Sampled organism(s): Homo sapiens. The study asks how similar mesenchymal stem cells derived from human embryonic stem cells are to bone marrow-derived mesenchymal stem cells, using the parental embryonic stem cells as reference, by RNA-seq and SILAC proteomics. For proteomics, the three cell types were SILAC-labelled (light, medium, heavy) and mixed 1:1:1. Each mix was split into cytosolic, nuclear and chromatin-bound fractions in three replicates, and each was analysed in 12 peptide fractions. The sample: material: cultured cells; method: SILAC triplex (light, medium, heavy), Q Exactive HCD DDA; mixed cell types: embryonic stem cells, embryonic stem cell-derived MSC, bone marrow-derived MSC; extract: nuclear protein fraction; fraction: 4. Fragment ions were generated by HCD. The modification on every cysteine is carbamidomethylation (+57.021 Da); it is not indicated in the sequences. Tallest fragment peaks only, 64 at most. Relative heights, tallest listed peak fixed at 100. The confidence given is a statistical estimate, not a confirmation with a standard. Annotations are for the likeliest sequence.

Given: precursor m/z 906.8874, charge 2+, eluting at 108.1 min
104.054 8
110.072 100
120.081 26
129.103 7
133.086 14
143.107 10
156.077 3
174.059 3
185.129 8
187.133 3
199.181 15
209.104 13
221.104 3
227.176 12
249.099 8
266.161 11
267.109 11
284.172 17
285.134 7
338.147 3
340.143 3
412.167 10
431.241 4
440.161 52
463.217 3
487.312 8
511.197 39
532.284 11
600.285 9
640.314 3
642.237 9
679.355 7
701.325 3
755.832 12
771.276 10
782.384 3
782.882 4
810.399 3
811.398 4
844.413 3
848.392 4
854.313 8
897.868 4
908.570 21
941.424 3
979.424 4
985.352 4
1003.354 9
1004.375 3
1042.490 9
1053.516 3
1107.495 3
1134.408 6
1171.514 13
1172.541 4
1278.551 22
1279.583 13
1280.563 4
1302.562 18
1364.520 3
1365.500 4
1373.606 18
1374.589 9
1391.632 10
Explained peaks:
m/z 284.172: y2 +HK
m/z 431.241: y3 +F
m/z 532.284: y4 +T
m/z 679.355: y5 +F
m/z 810.399: y6 +M
m/z 941.424: y7 +M
m/z 1042.490: y8 +T
m/z 1171.514: y9 +E
m/z 1302.562: y10 +M
m/z 1373.606: y11 +A
m/z 755.832: y12²⁺ +H
m/z 174.059: b1 +[+42.0106]-M
m/z 440.161: b3 +EH
m/z 511.197: b4 +A
m/z 642.237: b5 +M
m/z 771.276: b6 +E
m/z 1003.354: b8 +TM
m/z 1134.408: b9 +M
m/z 129.103: y1-H2O
m/z 266.161: y2-H2O
m/z 854.313: b7-H2O
m/z 985.352: b8-H2O
m/z 1364.520: b11-H2O
m/z 412.167: a3
m/z 897.868: precursor-H2O²⁺
m/z 209.104: internal HA
m/z 249.099: internal EH-H2O
m/z 267.109: internal EH
m/z 285.134: internal FH
m/z 338.147: internal EHA
m/z 340.143: internal HAM
m/z 104.054: immonium M
m/z 110.072: immonium H
m/z 120.081: immonium F
Call: [+42.0106]-MEHAMETMMFTFHK (99%)
Calculated monoisotopic mass: 1811.7503 Da; Precursor mass error: +5.5 ppm; Explained intensity: 69%; From protein: Protein S100-A10 (S100A10, P60903); Location: 5-18; Organism: Homo sapiens; Observed mass: 1811.760 Da